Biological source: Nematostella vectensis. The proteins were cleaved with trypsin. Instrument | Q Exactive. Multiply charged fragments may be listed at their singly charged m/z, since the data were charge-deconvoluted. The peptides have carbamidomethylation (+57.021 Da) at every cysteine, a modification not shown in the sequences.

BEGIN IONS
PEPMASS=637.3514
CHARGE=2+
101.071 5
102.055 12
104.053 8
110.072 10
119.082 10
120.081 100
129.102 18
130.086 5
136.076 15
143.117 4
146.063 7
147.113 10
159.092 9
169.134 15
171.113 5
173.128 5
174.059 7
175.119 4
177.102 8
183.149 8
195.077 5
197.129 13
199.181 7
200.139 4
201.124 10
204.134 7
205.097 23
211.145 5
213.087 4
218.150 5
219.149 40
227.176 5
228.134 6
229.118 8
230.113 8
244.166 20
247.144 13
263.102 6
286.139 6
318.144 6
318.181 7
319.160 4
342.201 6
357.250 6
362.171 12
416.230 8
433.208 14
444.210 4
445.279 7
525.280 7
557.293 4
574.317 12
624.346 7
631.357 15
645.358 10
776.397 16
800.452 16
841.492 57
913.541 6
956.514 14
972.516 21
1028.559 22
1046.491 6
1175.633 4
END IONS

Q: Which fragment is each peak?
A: y1 (147.113), y2 (218.150), y4 (445.279), y5 (631.357), y7 (841.492), y8 (956.514), b2 (205.097), b3 (318.181), b4 (433.208), y1-H2O (129.102), y1-NH3 (130.086), y2-H2O (200.139), y2-NH3 (201.124), a2 (177.102), internal GLD (286.139), internal PIWQ (525.280), internal PIWQV (624.346), Q immonium (101.071), F immonium (120.081), W immonium (159.092)

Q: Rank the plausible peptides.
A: FGLDPIWQVAK (99%)

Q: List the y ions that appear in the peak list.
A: y1, y2, y4, y5, y7 and y8.